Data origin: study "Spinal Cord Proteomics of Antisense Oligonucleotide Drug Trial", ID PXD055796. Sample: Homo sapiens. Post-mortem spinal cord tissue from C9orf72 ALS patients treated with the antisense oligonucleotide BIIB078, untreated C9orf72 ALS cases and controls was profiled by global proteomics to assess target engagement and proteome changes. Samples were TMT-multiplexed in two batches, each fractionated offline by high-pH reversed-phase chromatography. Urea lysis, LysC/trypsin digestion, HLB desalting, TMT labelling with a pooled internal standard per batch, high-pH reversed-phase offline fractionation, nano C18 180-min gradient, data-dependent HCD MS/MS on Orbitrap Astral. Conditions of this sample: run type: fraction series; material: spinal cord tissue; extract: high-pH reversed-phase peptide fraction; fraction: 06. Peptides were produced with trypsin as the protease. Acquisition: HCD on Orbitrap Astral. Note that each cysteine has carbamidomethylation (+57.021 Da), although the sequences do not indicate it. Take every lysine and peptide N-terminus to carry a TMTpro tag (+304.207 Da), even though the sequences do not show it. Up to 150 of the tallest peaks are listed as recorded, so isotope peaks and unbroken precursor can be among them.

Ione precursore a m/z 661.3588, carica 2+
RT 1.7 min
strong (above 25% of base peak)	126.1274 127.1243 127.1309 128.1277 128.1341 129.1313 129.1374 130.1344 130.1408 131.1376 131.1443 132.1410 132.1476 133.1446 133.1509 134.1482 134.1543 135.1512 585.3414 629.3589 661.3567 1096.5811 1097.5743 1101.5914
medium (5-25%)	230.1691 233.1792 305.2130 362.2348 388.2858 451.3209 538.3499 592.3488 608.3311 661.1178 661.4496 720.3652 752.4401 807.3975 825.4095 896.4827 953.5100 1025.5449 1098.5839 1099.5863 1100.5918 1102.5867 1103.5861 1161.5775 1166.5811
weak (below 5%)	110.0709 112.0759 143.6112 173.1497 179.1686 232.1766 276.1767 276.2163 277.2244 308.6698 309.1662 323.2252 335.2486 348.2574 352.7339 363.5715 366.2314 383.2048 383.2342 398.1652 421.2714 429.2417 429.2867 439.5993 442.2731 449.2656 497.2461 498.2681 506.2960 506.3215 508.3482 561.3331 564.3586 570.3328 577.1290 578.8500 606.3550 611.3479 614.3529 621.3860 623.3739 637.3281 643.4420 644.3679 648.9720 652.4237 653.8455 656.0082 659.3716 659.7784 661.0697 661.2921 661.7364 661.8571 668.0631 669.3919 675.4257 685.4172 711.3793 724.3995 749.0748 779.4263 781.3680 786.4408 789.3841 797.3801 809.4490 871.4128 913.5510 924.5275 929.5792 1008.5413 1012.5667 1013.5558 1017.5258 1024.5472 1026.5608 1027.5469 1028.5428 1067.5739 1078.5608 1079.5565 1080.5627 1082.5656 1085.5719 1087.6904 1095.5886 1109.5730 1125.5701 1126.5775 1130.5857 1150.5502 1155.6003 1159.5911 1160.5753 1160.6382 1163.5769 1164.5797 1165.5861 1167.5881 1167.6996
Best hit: GSGM[Oxidation]MSK
Certainty: 0.45
Other candidates: GSGMM[Oxidation]SK [0.45]
Localization is not certain.
Protein's organism: Homo sapiens
Measured neutral mass: 1320.703 Da
Fragment matches (best match): 451.3209 [y1], 538.3499 [y2], 669.3919 [y3], 362.2348 [b1], 449.2656 [b2], 506.2960 [b3], 871.4128 [b6], 809.4490 [y5-CH4SO], 896.4827 [y6-CH4SO], 720.3652 [b5-CH4SO], 807.3975 [b6-CH4SO], 421.2714 [a2], 629.3589 [precursor-CH4SO^2], 661.3567 [precursor^2], 305.2130 [cleaved tag], 126.1274 [reporter], 127.1243 [reporter], 127.1309 [reporter], 128.1277 [reporter], 128.1341 [reporter], 129.1313 [reporter], 129.1374 [reporter], 130.1344 [reporter], 130.1408 [reporter], 131.1376 [reporter], 131.1443 [reporter], 132.1410 [reporter], 132.1476 [reporter], 133.1446 [reporter], 133.1509 [reporter], 134.1482 [reporter], 134.1543 [reporter], 135.1512 [reporter], 661.8571 [precursor^2 iso1]